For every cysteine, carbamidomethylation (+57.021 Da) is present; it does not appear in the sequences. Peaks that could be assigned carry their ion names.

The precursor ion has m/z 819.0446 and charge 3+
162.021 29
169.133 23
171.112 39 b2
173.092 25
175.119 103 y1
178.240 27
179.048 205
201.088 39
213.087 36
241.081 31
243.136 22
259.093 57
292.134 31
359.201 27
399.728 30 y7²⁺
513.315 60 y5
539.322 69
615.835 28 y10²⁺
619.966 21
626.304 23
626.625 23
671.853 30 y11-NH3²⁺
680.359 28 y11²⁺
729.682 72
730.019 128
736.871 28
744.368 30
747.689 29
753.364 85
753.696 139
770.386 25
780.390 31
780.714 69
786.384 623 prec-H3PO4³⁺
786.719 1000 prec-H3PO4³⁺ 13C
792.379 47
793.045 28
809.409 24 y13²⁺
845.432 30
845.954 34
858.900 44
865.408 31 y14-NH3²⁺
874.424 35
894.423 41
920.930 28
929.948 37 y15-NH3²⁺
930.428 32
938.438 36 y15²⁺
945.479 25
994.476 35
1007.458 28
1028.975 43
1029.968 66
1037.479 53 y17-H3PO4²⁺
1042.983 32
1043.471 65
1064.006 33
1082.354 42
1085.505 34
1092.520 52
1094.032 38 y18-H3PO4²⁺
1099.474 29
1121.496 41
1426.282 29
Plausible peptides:
1) VALS[+79.9663]EEEEEERFEREPAVAR, very likely, 90%
Calculated mass: 2454.1064 Da
Precursor error: +2.3 ppm
Share of listed intensity explained: 50%
Bond coverage: 8 of 19
Protein: Islet cell autoantigen 1-like protein (Ica1l, Q3TY65)
Residues: 291-310
Protein's organism: Mus musculus
Precursor neutral mass: 2454.112 Da

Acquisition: The sample was taken from Mus musculus. The enzyme used for digestion was trypsin. Peptides were fragmented with HCD and the spectra were recorded on Orbitrap Fusion Lumos.